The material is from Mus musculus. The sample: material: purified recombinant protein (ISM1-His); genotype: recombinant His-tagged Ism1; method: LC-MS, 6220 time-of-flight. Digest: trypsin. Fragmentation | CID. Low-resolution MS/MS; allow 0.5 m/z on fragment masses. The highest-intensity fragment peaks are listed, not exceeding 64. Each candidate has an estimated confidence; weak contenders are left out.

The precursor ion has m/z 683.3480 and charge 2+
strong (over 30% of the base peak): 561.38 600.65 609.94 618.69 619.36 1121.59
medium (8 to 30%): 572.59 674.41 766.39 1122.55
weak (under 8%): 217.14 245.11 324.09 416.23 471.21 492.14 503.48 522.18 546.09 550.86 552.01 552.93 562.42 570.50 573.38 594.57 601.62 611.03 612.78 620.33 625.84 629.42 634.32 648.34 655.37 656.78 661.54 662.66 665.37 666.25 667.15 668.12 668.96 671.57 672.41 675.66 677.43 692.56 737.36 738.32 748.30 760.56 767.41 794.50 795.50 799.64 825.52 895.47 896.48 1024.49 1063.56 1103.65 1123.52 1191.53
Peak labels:
| m/z | ion |
|---|---|
| 416.23 | y3 |
| 737.36 | y6 |
| 794.50 | y7 |
| 895.47 | y8 |
| 1024.49 | y9 |
| 1121.59 | y10 |
| 561.38 | y10++ |
| 609.94 | y11++ |
| 245.11 | b2 |
| 471.21 | b4 |
| 766.39 | b7 |
| 1063.56 | b10 |
| 324.09 | b3-H2O |
| 217.14 | a2 |
| 674.41 | prec-H2O++ |
| 767.41 | b7 iso1 |
| 795.50 | y7 iso1 |
| 896.48 | y8 iso1 |
| 1122.55 | y10 iso1 |
Top candidate: FPPETGHPSLQR [99%]
Modifications: none
Chemical formula: C61H92N18O18
Theoretical neutral mass: 1364.6837 Da
Error: -1.6 ppm
Intensity explained: 40%
Cleavages seen: 9 of 11
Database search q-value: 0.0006
Organism: Mus musculus
Observed mass: 1364.681 Da
Order not shown by the fragments: P8-S9, Q11-R12